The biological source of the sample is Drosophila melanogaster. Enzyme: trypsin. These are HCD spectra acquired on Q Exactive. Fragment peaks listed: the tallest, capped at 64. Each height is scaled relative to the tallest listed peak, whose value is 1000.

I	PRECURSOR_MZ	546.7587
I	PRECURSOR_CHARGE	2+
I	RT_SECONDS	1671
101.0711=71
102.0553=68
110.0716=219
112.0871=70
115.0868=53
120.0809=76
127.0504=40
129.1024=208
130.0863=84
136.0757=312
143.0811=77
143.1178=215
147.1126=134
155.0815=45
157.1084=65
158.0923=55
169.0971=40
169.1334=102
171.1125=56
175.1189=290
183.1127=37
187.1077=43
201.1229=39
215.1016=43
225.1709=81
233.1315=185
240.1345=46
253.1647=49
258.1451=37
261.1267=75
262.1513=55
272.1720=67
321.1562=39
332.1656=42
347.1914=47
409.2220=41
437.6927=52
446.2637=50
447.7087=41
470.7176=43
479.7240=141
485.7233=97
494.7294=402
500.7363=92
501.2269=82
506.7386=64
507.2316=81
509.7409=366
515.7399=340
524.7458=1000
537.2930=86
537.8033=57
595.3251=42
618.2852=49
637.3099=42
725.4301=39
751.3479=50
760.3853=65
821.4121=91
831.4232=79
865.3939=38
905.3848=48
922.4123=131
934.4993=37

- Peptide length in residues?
  It contains 10 residues.

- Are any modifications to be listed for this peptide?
  None to report.

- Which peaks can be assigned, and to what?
  175.1189 y1+ +R, 262.1513 y2+ +S, 409.2220 y3+ +F, 637.3099 y5+ +NN, 751.3479 y6+ +N, 865.3939 y7+ +N, 922.4123 y8+ +G, 171.1125 b2+ +GL, 157.1084 y1-H2O+, 158.0923 y1-NH3+, 905.3848 y8-NH3+, 509.7409 y9-NH3++, 143.1178 a2+, 112.0871 immonium R-NH3, 120.0809 immonium F

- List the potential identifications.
  GLGNNNNFSR (confidence 90%)